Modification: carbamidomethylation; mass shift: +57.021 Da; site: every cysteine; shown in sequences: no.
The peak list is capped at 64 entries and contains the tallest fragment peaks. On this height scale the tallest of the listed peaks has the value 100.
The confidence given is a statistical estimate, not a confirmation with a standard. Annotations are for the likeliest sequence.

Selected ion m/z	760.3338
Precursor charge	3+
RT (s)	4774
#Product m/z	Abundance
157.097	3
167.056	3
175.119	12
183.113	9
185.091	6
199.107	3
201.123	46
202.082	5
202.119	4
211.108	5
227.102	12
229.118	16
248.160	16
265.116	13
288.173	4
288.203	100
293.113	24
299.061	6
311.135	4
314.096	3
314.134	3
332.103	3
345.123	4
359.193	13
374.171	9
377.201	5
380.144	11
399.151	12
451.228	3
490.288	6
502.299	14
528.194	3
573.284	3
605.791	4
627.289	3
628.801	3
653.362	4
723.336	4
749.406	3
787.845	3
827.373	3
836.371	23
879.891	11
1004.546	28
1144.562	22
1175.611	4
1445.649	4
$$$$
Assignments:
* 248.16 = y2 +TK
* 377.20 = y3 +E
* 490.29 = y4 +I
* 1144.56 = y9
* 1445.65 = y12 +GDE
* 723.34 = y12^2
* 787.85 = y13^2 +E
* 836.37 = y14^2 +P
* 879.89 = y15^2 +S
* 229.12 = b2 +EV
* 359.19 = y3-18
* 451.23 = y7-17^2
* 827.37 = y14-18^2
* 211.11 = b2-18
* 374.17 = b3-18
* 201.12 = a2
* 314.13 = internal ESP
* 380.14 = internal YES
* 399.15 = internal PEGD
* 528.19 = internal PEGDE
Likeliest peptide: EVYESPEGDEPEQHYIETK
Confidence: fairly high
Calculated mass: 2277.9914 Da
Precursor mass error: -5.2 ppm
Intensity explained: 43%
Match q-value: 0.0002
From protein: AO13 ankyrin (unc-44, Q17343)
Location: 4603-4621
Species: Caenorhabditis elegans
Observed mass: 2277.980 Da
Residues whose order the peaks leave open: E1-V2, Y3-E4, G8-E10, P11-Y15, T18-K19

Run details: Organism: Caenorhabditis elegans. Sample details: material: whole animals, neuronal proteins labelled by TurboID; genotype: pan-neuronal pkc-1(A160E) gain of function; pan-neuronal TurboID; time: young adult; extract: streptavidin-enriched proteins, total peptides. Proteolysis: trypsin. The fragmentation method was HCD, and the measurements were made on Q Exactive HF.